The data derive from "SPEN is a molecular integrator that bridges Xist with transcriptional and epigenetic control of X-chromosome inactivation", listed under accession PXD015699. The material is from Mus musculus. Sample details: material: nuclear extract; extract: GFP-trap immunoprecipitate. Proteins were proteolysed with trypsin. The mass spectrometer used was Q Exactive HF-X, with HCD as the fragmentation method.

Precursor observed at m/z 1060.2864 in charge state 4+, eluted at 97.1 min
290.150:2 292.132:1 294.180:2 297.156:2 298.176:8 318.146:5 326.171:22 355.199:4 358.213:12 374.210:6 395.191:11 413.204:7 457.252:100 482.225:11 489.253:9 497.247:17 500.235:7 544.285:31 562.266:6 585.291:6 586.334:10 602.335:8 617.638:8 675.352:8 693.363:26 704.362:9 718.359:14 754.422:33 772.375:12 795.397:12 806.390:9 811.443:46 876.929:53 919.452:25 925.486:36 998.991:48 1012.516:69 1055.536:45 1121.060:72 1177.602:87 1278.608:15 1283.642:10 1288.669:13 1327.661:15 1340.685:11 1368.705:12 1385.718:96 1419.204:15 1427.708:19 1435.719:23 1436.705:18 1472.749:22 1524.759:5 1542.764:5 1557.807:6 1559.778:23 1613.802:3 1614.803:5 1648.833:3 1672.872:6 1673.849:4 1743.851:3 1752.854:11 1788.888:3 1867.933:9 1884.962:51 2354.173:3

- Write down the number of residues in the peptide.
  40 residues long.

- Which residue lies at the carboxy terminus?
  R = arginine.

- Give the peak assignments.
  457.25 (y5) | 544.29 (y6 +S) | 754.42 (y8 +PL) | 811.44 (y9 +G) | 925.49 (y10 +N) | 1012.52 (y11 +S) | 1288.67 (y13 +YL) | 1385.72 (y14 +P) | 693.36 (y14 2+) | 1472.75 (y15 +S) | 1559.78 (y16 +S) | 1672.87 (y17 +L) | 1884.96 (y19 +PD) | 497.25 (b4) | 772.38 (b7 +GAF) | 919.45 (b8 +F) | 1435.72 (b13) | 718.36 (b13 2+) | 795.40 (b15 2+ +PG) | 1752.85 (b16 +Y) | 876.93 (b16 2+) | 998.99 (b18 2+ +PF) | 1055.54 (b19 2+ +L) | 1121.06 (b20 2+ +M) | 2354.17 (b21 +I) | 1177.60 (b21 2+) | 1283.64 (b23 2+ +PD) | 1613.80 (b29 2+) | 1368.71 (y14-NH3) | 1542.76 (y16-NH3) | 1867.93 (y19-NH3) | 298.18 (internal PLS) | 318.15 (internal YPG) | 326.17 (internal IPD) | 355.20 (internal GPLS) | 358.21 (internal PFL) | 374.21 (internal PYL) | 413.20 (internal PDLS) | 489.25 (internal PFLM) | 500.24 (internal PDLSS) | 562.27 (internal PGYPF) | 602.34 (internal PFLMI) | 675.35 (internal PGYPFL)

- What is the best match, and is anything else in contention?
  RPQDGAFFKGPAYPGYPFLMIPDLSSPYLSNGPLSPGGAR
Match confidence: firm, 99%

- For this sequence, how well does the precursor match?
  Calc. m/z 1060.2847, error +1.6 ppm.

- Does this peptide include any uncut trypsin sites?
  No cut occurred after K9, so the count is 1.

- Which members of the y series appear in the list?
  y5, y6, y8, y9, y10, y11, y13, y14, y15, y16, y17 and y19.

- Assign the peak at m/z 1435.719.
  The peak at m/z 1435.719 is the ion b13, which here means the first 13 residues (RPQDGAFFKGPAY), charge 1+.